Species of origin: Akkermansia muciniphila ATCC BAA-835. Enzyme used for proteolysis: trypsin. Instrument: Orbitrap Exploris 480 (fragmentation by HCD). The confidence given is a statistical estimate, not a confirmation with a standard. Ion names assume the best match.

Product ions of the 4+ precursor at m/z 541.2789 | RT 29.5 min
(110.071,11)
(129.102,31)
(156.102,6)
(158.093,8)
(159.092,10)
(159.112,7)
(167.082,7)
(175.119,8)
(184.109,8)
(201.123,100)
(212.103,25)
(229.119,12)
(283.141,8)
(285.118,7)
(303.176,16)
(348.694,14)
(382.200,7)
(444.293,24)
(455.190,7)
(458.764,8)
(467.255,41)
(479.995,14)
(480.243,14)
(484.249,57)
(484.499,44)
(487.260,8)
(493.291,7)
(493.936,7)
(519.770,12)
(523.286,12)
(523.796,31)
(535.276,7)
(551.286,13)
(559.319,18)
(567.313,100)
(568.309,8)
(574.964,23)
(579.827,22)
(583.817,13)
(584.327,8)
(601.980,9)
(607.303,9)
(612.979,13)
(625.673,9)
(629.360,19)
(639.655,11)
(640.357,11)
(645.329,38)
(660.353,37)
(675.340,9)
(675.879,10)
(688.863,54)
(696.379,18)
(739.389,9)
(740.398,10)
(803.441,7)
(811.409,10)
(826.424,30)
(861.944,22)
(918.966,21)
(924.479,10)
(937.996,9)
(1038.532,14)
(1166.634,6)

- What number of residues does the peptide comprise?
  Its length is 20 residues.

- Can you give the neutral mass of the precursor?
  2161.086 Da, where the mass equals 4 times (m/z − 1.00728).

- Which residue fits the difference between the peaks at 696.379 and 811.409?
  The spacing comes out at 115.030. That corresponds to aspartate (D), residue mass 115.027.

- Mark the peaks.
  110.071 [imm H], 158.093 [y1-17], 175.119 [y1], 184.109 [int. PN-28], 201.123 [a2], 212.103 [int. PN], 229.119 [b2], 283.141 [int. PNA], 348.694 [y6(2+)], 444.293 [y4], 455.190 [int. PNAGD], 484.249 [y18(4+)], 484.499 [y18(4+) M+1], 493.936 [y13(3+)], 519.770 [y9(2+)], 551.286 [y15(3+)], 559.319 [y5], 574.964 [y16(3+)], 583.817 [y10(2+)], 612.979 [y17(3+)], 640.357 [y11(2+)], 645.329 [y18(3+)], 675.879 [y12(2+)], 696.379 [y6], 740.398 [y13(2+)], 811.409 [y7], 826.424 [y15(2+)], 861.944 [y16(2+)], 918.966 [y17(2+)], 1038.532 [y9], 1166.634 [y10]

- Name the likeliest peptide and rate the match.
  DIPNAGDEALKNLDHDGVIR, 0.99